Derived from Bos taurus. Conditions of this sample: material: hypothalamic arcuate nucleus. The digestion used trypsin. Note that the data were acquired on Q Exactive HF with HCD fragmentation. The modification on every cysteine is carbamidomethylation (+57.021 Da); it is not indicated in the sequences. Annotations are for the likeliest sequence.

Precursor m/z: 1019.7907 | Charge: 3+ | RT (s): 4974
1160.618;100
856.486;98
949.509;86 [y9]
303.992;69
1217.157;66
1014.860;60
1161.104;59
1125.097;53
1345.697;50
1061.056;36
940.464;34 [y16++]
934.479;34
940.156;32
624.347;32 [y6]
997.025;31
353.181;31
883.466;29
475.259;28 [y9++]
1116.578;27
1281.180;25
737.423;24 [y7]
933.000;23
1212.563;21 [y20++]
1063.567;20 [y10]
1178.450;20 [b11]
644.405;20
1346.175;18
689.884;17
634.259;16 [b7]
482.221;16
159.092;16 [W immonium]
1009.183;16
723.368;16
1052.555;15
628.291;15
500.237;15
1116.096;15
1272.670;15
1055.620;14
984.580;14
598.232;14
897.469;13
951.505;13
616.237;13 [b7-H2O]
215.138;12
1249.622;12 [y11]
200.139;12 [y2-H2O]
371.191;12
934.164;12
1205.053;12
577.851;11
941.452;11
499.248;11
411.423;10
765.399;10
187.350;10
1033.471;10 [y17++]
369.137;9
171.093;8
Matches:
1) STSGPGM(+15.99)PM(+15.99)NWPQFEEWNPDLPHTAAK [very likely]
Mods: oxidation on M7 and oxidation on M9
Chemical formula: C135H193N35O43S2
Precursor error: +2.3 ppm
Share of listed intensity explained: 22%
Backbone bonds with an ion: 8 of 26
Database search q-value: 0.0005
Precursor neutral mass: 3056.350 Da
Order taken from the database: S1-M7, P8-N10, P12-E16, P19-D20, P22-K27